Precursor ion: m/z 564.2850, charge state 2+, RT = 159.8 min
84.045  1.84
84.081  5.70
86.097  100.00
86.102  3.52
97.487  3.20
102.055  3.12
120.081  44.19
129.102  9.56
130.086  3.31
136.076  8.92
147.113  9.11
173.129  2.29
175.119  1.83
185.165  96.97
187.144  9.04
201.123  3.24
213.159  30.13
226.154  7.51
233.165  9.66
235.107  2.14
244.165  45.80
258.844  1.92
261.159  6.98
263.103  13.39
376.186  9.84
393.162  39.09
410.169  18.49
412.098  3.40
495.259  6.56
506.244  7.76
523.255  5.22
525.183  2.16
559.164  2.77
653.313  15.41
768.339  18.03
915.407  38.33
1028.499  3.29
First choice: VLFDFIC[Methylthio]PK [firm, 99%]
Modified residues: methylthio (MMTS) blocking on C7
Formula: C54H82N10O12S2
Error: -0.1 ppm
Share of listed intensity explained: 91%
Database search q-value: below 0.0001
Taxon: Saccharomyces cerevisiae
Precursor neutral mass: 1126.555 Da
Order not fixed by the main ion series: none
Labelled peaks: 147.113 (y1+) | 244.165 (y2+) | 393.162 (y3+) | 506.244 (y4+) | 653.313 (y5+) | 768.339 (y6+) | 915.407 (y7+) | 1028.499 (y8+) | 213.159 (b2+) | 129.102 (y1-H2O+) | 130.086 (y1-NH3+) | 226.154 (y2-H2O+) | 185.165 (a2+) | 233.165 (int(LF-CO)) | 235.107 (int(FD-CO)) | 261.159 (int(LF)) | 263.103 (int(FD)) | 376.186 (int(LFD)) | 410.169 (int(FDF)) | 523.255 (int(LFDF)) | 525.183 (int(DFIC[Methylthio])) | 84.081 (imm. K-NH3) | 86.097 (imm. L/I) | 120.081 (imm. F)

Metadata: This sample is of Saccharomyces cerevisiae origin. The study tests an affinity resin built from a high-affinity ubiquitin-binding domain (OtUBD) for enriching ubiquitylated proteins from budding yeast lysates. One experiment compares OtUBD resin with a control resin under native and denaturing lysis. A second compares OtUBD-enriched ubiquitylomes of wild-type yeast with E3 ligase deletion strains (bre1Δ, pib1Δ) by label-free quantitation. Sample details: material: whole cell lysate, affinity pulldown eluate; medium: YPD; time: mid-exponential phase. Digestion enzyme: trypsin. MS instrument: Q Exactive.